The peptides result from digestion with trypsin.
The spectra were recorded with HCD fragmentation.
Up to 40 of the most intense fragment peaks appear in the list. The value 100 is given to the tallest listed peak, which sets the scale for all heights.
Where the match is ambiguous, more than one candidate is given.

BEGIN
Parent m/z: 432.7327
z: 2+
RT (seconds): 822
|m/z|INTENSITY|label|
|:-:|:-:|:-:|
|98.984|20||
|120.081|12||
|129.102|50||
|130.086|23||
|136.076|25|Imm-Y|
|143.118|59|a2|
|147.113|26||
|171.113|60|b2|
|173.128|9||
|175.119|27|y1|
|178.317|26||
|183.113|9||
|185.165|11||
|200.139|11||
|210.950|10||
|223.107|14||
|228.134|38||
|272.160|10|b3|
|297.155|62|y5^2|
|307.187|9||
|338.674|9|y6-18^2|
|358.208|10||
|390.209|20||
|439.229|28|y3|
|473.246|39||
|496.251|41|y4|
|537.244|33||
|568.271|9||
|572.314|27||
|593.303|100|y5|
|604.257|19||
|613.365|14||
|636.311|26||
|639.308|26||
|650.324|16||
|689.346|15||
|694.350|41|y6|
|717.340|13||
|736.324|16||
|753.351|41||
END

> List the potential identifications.
  AVTPGTYR | very strong, 98%

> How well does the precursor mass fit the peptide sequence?
Taking 432.7323 as the calculated m/z, the error equals +0.8 ppm.

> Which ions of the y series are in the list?
y1, y3, y4, y5 and y6.

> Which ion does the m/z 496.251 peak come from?
The identity of the m/z 496.251 peak is y4: the last 4 residues (GTYR), charge 1+.

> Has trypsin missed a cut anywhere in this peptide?
The peptide contains none.